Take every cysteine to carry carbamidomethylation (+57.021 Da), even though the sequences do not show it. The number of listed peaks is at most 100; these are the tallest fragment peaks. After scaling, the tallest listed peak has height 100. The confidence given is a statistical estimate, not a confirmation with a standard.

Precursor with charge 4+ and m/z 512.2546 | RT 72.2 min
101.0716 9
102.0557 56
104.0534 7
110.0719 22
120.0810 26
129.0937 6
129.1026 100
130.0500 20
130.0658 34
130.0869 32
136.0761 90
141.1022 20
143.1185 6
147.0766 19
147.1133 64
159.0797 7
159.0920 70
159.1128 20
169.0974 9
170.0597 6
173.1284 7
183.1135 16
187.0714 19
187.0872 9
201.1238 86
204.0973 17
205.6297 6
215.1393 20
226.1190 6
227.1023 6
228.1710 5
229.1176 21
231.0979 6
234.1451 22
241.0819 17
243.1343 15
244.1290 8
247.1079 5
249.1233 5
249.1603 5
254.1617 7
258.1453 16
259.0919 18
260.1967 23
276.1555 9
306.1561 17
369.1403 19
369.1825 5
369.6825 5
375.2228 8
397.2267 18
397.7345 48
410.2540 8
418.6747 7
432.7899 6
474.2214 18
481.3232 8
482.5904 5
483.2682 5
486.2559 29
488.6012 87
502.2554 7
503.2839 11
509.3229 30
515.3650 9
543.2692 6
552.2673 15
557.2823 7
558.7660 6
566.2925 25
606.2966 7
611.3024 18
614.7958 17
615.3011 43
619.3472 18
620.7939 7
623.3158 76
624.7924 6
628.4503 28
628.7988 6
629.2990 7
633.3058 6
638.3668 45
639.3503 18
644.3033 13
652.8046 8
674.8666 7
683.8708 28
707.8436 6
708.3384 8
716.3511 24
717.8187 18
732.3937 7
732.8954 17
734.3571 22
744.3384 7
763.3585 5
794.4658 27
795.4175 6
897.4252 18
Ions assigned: [(147.1133, "y1"), (276.1555, "y2"), (375.2228, "y3"), (503.2839, "y4"), (502.2554, "y8++"), (566.2925, "y9++"), (623.3158, "y10++"), (716.3511, "y11++"), (244.1290, "b2"), (486.2559, "b4"), (615.3011, "b5"), (707.8436, "b11++"), (129.1026, "y1-H2O"), (130.0869, "y1-NH3"), (258.1453, "y2-H2O"), (130.0658, "y2-NH3++"), (557.2823, "y9-H2O++"), (614.7958, "y10-NH3++"), (226.1190, "b2-H2O"), (227.1023, "b2-NH3"), (897.4252, "b7-H2O"), (763.3585, "b12-H2O++"), (101.0716, "immonium Q"), (102.0557, "immonium E"), (159.0920, "immonium W")]
Suggested sequence: KDLEEWNQRQSEQVEK (confidence 99%)
PTMs: none
Monoisotopic mass: 2044.9814 Da
Explained intensity: 36%
From protein: Clathrin light chain B (CLTB, P09497)
Location: 134-149
Measured neutral mass: 2044.989 Da

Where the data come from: Organism: Homo sapiens. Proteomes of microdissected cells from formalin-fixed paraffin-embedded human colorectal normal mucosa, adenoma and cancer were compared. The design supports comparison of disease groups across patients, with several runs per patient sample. The sample: material: colorectal tissue, microdissected cells (FFPE); clinical group: adenoma. The digestion used trypsin. Note that fragmentation was by HCD.